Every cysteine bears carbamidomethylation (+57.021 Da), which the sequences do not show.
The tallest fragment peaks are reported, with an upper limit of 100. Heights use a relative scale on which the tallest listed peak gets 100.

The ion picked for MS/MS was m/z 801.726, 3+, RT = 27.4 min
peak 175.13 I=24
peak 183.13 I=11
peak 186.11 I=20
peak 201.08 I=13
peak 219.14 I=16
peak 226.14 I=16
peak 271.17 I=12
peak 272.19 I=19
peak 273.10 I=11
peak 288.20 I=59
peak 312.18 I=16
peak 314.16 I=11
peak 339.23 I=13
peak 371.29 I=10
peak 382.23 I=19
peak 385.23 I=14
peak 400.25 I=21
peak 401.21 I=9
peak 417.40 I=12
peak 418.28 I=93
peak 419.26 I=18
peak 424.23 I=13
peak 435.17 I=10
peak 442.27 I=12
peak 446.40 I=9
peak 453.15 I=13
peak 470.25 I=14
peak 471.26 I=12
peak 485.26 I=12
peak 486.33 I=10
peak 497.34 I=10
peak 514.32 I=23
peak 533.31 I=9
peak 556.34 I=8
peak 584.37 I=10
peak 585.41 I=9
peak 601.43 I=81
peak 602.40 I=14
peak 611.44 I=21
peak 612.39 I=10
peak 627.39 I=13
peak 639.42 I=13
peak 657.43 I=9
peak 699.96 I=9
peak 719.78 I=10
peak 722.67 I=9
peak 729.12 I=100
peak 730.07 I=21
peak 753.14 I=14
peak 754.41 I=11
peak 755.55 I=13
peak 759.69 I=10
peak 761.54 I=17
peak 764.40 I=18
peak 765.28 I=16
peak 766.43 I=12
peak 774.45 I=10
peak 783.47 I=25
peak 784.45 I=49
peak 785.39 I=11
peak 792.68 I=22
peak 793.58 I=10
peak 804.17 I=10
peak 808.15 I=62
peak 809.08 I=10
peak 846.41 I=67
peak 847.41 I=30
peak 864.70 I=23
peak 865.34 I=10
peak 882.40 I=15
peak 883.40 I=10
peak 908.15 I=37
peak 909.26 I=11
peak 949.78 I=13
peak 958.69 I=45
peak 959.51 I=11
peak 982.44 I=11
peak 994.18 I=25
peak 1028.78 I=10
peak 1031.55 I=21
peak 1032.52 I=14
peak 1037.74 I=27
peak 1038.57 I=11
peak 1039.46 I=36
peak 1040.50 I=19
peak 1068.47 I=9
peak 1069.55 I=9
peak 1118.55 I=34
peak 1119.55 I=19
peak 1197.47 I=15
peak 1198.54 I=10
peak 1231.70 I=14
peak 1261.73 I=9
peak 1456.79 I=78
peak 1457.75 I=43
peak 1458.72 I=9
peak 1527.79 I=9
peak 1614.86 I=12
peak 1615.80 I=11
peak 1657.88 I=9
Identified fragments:
m/z 729.12: y14^2
m/z 418.28: y4
m/z 1456.79: y14
m/z 846.41: y8
m/z 808.15: y16^2
m/z 958.69: y19^2
m/z 1457.75: y14 M+1
m/z 908.15: y18^2
m/z 1118.55: y11
m/z 847.41: y8 M+1
m/z 1037.74: y21^2
m/z 994.18: y20^2
m/z 864.70: y17^2
m/z 1031.55: y10
m/z 400.25: y4-H2O or b5-NH3
m/z 1119.55: y11 M+1
m/z 764.40: y15^2
m/z 419.26: y4 M+1
m/z 312.18: b4-H2O
m/z 1231.70: y12
m/z 470.25: b6-H2O
m/z 1032.52: y10 M+1
m/z 1614.86: y16
m/z 1615.80: y16 M+1
m/z 1527.79: y15
m/z 533.31: y5
Putative IDs:
- GSGQSATSISAPQLSGKPSEDPSSK [confident]
PTMs: none | Calculated mass: 2402.1561 Da | Intensity explained: 44% | Bonds covered: 14 of 24 | Precursor neutral mass: 2402.156 Da

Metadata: Sample conditions: organism: enrichment culture (Acetobacterium wieringae and Comamonas sp.); material: cells; medium: H2/bicarbonate minimal medium; treatment: isoprene; time: 10 days. Enzyme: trypsin. Setup: Orbitrap Fusion Lumos, HCD. Fragment tolerance: 0.5 m/z.